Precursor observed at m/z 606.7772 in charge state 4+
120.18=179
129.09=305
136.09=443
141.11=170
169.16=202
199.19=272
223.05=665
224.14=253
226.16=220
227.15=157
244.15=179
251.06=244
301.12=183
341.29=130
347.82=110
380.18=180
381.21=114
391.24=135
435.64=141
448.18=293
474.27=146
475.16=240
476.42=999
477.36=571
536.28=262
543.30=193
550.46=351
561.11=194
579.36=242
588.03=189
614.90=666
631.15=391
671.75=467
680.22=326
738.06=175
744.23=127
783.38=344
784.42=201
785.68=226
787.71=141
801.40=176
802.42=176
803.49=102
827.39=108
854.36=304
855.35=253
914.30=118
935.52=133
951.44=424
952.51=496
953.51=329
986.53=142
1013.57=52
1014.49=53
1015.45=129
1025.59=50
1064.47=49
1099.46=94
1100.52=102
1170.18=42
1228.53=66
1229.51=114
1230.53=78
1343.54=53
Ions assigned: 391.24 -> y3, 448.18 -> y4, 579.36 -> y5, 783.38 -> y7, 854.36 -> y8, 951.44 -> y9, 301.12 -> b2, 680.22 -> b5, 952.51 -> b8, 1099.46 -> b9, 550.46 -> b9^2, 1228.53 -> b10, 614.90 -> b10^2, 671.75 -> b11^2, 785.68 -> b13^2, 129.09 -> y1-H2O, 1064.47 -> y10-H2O, 120.18 -> imm F, 136.09 -> imm Y, 784.42 -> y7 M+1, 953.51 -> b8 M+1
Proposed peptide: YHEHITNGFENMPAGFMGMLK (prob. 0.99)
Mods: none
Error: -2.6 ppm
Backbone bonds with an ion: 12 of 20
Source protein: Prostaglandin reductase 1 (XELAEV_18006685mg, A0A974I3R1)
Residues: 311-331
Measured neutral mass: 2423.080 Da

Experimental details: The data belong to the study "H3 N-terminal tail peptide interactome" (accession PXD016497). Species of origin: Xenopus laevis. The proteins were cleaved with trypsin. Mass spectrometer: Orbitrap Fusion. Fragmentation method: HCD. Fragment masses are of low resolution, good to about 0.5 m/z.